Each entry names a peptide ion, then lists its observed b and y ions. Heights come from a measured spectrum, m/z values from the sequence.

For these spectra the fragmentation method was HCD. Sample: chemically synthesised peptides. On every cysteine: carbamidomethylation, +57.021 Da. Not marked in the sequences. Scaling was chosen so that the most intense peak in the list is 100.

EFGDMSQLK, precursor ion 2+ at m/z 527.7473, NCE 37
147.113 75 y1
260.197 100 y2
277.118 6 b2
334.140 1 b3
721.355 18 y6
778.376 81 y7
925.445 6 y8

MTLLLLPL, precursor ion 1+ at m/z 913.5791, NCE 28
229.155 30 y2
233.095 3 b2
342.239 16 y3
346.180 28 b3
459.264 81 b4
572.348 100 b5
685.432 27 b6
782.484 3 b7

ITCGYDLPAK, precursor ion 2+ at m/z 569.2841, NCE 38
147.113 17 y1
215.139 11 b2
218.150 13 y2
315.203 100 y3
428.287 27 y4
462.218 5 y8++
543.314 10 y5
706.377 8 y6
710.281 2 b6
763.398 27 y7
923.429 14 y8
1024.477 8 y9

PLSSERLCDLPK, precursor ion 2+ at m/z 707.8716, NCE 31
147.113 12 y1
211.144 12 b2
244.166 83 y2
298.176 1 b3
357.250 24 y3
529.750 22 b9++
586.292 8 b10++
602.803 7 y10++
632.307 2 y5
634.819 3 b11++
659.345 7 y11++
670.352 1 b6
901.492 4 y7
943.467 2 b8
1058.494 100 b9
1117.567 4 y9
1171.578 62 b10
1204.599 19 y10
1317.683 5 y11

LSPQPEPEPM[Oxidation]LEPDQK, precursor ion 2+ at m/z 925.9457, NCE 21
275.171 3 y2
426.235 7 b4
487.251 7 y4
652.330 4 b6
713.332 13 y12++
825.888 100 y14++
869.404 6 y15++
878.425 1 b8
973.466 3 y8
1199.561 9 y10
1364.640 4 b12
1425.657 21 y12
1576.720 2 b14

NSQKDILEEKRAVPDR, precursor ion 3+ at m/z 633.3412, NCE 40
175.119 100 y1
202.082 11 b2
290.146 4 y2
330.141 4 b3
387.199 17 y3
421.254 30 y7++
485.775 11 y8++
486.267 9 y4
550.296 9 y9++
557.304 15 y5
606.838 26 y10++
663.380 43 y11++
713.405 2 y6
720.894 49 y12++
784.941 23 y13++
848.971 2 y14++

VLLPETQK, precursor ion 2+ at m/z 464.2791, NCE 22
213.160 78 b2
301.661 6 y5++
326.244 19 b3
358.203 27 y6++
376.219 2 y3
414.745 1 y7++
505.262 1 y4
602.314 100 y5
715.398 70 y6
828.483 9 y7

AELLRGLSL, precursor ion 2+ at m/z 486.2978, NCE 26
132.102 20 y1
201.087 57 b2
219.134 43 y2
314.171 12 b3
386.258 16 y7++
389.239 1 y4
420.751 4 b8++
450.779 2 y8++
545.341 16 y5
583.356 8 b5
658.425 42 y6
753.462 48 b7
771.509 100 y7
840.494 28 b8
900.551 6 y8

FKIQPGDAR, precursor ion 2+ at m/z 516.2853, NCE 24
175.119 2 y1
246.156 66 y2
276.171 53 b2
378.704 1 y7++
389.255 23 b3
418.204 2 y4
442.751 17 y8++
515.257 83 y5
517.313 24 b4
643.316 47 y6
756.400 100 y7
786.414 45 b7

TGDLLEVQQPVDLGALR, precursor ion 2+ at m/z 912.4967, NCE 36
159.076 8 b2
175.119 22 y1
274.103 99 b3
288.203 6 y2
359.240 3 y3
387.187 30 b4
416.262 15 y4
500.271 15 b5
529.346 96 y5
629.314 12 b6
644.373 10 y6
728.383 3 b7
743.441 2 y7
840.494 100 y8
968.552 24 y9
1096.611 51 y10
1195.679 49 y11
1324.722 40 y12
1437.806 13 y13

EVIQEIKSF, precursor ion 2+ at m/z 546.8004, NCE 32
166.086 37 y1
229.118 90 b2
253.118 35 y2
342.202 8 b3
376.203 10 y6++
381.213 100 y3
432.745 13 y7++
470.261 4 b4
494.297 38 y4
599.304 9 b5
623.340 55 y5
751.398 55 y6
864.483 38 y7

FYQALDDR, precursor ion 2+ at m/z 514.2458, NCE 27
175.119 8 y1
259.632 3 y4++
290.146 26 y2
311.139 28 b2
359.180 8 y6++
405.173 17 y3
439.198 15 b3
440.712 9 y7++
510.235 5 b4
518.257 25 y4
589.294 78 y5
717.353 100 y6
880.416 14 y7

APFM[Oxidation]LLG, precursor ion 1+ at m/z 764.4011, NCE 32
169.097 12 b2
189.123 4 y2
316.166 19 b3
449.243 14 y4
463.201 82 b4
576.285 100 b5
596.311 4 y5
689.369 77 b6
693.364 19 y6

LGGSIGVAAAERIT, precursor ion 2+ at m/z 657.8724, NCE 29
120.066 2 y1
171.113 9 b2
228.134 11 b3
233.150 1 y2
315.166 29 b4
389.251 7 y3
428.250 7 b5
485.272 4 b6
500.793 1 y10++
518.293 9 y4
541.801 6 b12++
584.340 6 b7
589.330 19 y5
598.343 4 b13++
660.367 35 y6
726.414 2 b9
731.405 78 y7
830.473 22 y8
887.495 100 y9
1000.579 15 y10
1082.595 2 b12
1087.611 4 y11
1144.632 5 y12
1201.654 6 y13